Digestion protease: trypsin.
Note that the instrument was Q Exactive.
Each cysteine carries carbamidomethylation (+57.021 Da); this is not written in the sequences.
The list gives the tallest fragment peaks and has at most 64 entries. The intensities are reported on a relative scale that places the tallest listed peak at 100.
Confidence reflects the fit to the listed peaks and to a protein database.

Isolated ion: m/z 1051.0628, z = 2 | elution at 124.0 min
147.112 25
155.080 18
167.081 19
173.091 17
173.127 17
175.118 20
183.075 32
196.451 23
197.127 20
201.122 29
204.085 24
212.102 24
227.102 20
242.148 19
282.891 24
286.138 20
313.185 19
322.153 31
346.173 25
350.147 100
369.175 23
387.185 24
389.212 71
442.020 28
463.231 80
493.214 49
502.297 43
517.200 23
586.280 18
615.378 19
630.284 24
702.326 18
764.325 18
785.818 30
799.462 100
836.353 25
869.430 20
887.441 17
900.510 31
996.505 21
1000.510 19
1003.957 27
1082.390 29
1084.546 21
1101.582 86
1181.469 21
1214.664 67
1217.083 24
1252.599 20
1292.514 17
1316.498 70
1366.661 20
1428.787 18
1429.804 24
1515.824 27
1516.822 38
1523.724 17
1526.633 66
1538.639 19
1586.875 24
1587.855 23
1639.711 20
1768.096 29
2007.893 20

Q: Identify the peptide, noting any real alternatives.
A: GDLTQASTLLSNTPSLINQK
Reliability: 99%

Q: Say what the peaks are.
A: 147.112 y1, 286.138 b3, 369.175 b4-H2O, 387.185 b4, 389.212 y3, 502.297 y4, 586.280 b6, 615.378 y5, 799.462 y7, 869.430 b9-H2O, 887.441 b9, 900.510 y8, 1101.582 y10, 1214.664 y11, 1428.787 y13, 1515.824 y14, 1516.822 y14 isotope, 1586.875 y15

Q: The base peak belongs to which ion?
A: The ion y7 gives the peak at m/z 799.462; it corresponds to the last 7 residues (PSLINQK), charge 1+.